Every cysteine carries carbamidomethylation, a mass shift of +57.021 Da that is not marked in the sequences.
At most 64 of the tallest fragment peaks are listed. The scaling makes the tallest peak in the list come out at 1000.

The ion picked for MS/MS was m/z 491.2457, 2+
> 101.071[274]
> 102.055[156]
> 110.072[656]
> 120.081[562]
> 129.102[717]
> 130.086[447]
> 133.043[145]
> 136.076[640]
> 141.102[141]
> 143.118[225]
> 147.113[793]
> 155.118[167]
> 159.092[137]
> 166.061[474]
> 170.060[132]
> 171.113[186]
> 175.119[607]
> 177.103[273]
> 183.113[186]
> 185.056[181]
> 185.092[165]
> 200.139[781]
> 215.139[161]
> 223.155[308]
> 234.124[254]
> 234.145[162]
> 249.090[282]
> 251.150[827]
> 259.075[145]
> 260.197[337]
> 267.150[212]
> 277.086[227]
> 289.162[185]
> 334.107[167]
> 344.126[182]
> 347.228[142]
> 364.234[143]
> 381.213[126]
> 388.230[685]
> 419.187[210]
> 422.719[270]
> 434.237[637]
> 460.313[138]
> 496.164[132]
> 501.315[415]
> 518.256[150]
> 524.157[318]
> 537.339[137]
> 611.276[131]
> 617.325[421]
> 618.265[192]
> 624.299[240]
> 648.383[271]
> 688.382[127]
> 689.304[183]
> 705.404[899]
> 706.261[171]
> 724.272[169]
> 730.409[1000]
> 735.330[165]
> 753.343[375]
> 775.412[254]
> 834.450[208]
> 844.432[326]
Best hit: M[+15.9949]EGFIVNR (prob. 99%)
Molecular formula: C42H68N12O13S
Bonds covered: 7 of 7
Protein match: Prostaglandin reductase 1 (Ptgr1, Q91YR9)
Position in protein: 267-274
Neutral mass: 980.477 Da
Peak assignments: 175.119 y1 +R, 289.162 y2 +N, 388.230 y3 +V, 501.315 y4 +I, 648.383 y5 +F, 705.404 y6 +G, 834.450 y7 +E, 277.086 b2 +M[+15.9949]E, 334.107 b3 +G, 688.382 y6-NH3, 259.075 b2-H2O, 249.090 a2, 102.055 imm E, 120.081 imm F

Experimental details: The specimen is from Mus musculus. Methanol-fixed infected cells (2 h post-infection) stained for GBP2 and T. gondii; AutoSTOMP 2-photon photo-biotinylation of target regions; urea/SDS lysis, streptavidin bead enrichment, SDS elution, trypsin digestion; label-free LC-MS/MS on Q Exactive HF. Conditions of this sample: strain: T. gondii ME49 expressing GFP and luciferase; material: bone marrow-derived dendritic cells; treatment: Toxoplasma gondii infection; time: 2 h post-infection. Protein digestion was performed with trypsin. Acquired on Q Exactive HF with HCD.